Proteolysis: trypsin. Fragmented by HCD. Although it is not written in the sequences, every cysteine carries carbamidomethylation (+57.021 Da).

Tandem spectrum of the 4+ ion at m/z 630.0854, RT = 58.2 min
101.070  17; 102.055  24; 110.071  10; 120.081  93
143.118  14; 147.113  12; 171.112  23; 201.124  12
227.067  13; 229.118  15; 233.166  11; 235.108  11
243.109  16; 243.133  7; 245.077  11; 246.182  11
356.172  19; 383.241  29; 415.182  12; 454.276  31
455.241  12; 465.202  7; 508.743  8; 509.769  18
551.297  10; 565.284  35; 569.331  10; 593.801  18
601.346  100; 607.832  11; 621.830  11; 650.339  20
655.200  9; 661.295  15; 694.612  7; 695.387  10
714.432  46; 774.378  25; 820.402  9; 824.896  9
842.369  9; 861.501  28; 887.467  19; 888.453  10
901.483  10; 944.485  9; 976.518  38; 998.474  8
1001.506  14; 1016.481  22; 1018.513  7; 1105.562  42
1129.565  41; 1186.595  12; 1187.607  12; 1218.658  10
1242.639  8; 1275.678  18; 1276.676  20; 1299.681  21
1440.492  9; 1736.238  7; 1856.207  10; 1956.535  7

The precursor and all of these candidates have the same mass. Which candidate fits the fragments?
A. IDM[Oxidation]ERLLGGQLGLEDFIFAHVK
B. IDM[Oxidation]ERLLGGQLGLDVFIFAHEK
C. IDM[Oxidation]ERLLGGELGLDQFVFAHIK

A, sequence IDM[Oxidation]ERLLGGQLGLEDFIFAHVK.

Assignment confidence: 99%
Annotation:
ion	m/z
y1	147.113
y2	246.182
y3	383.241
y4	454.276
y5	601.346
y5(3+)	201.124
y6	714.432
y7	861.501
y8	976.518
y9	1105.562
y10	1218.658
y11	1275.678
b2	229.118
b5	661.295
b6	774.378
b7	887.467
b8	944.485
b9	1001.506
b10	1129.565
b10(2+)	565.284
b11	1242.639
b11(2+)	621.830
b12	1299.681
b12(2+)	650.339
b15-NH3(2+)	820.402
internal-LG-CO	143.118
internal-LG	171.112
internal-ED-H2O	227.067
internal-GGQ	243.109
internal-LE	243.133
internal-ED	245.077
internal-FAH	356.172
internal-GLED	415.182
internal-FAHV	455.241
imm(Q)	101.070
imm(E)	102.055
imm(H)	110.071
imm(F)	120.081
y11+i	1276.676